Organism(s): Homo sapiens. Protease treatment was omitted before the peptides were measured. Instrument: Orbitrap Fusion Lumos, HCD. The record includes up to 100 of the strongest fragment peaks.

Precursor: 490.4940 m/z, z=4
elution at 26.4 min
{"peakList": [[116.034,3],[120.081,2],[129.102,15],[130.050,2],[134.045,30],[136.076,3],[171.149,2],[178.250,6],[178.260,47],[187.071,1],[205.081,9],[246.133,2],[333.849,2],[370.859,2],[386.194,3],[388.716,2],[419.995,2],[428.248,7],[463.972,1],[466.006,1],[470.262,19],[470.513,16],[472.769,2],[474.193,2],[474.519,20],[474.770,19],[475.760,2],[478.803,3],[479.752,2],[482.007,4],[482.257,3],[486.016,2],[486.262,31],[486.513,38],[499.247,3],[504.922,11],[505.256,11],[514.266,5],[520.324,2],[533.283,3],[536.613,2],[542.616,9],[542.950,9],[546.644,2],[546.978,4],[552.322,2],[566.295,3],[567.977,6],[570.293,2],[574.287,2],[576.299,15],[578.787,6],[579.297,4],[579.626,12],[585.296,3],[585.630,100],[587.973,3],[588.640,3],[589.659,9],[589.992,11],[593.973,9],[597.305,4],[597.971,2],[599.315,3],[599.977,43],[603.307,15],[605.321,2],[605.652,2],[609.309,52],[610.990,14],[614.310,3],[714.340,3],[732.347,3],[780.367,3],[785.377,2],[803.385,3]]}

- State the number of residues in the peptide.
  The peptide is 16 residues long.

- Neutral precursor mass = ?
  M = (m/z − 1.00728) × 4 = 1957.947 Da.

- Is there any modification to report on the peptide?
  No reportable modification.

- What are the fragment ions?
  134.05 = y1 +D | 205.08 = y2 +A | 603.31 = y5 +RLE | 732.35 = y6 +E | 803.39 = y7 +A | 514.27 = b8++ | 578.79 = b9++ +E | 386.19 = b9+++ | 614.31 = b10++ +A | 504.92 = b12+++ +ER | 542.62 = b13+++ +L | 585.63 = b14+++ +E | 609.31 = b15+++ +A | 116.03 = y1-H2O | 187.07 = y2-H2O | 585.30 = y5-H2O | 714.34 = y6-H2O | 785.38 = y7-H2O | 505.26 = b8-H2O++ | 542.95 = b13+++ isotope

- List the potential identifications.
  1) EERKRAQEEAERLEAD (confidence 99%)

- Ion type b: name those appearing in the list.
  b8, b9, b10, b12, b13, b14 and b15.

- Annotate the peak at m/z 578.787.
  You are looking at b9++ at m/z 578.787, which corresponds to the first 9 residues (EERKRAQEE), charge 2+.

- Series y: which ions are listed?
  y1, y2, y5, y6 and y7.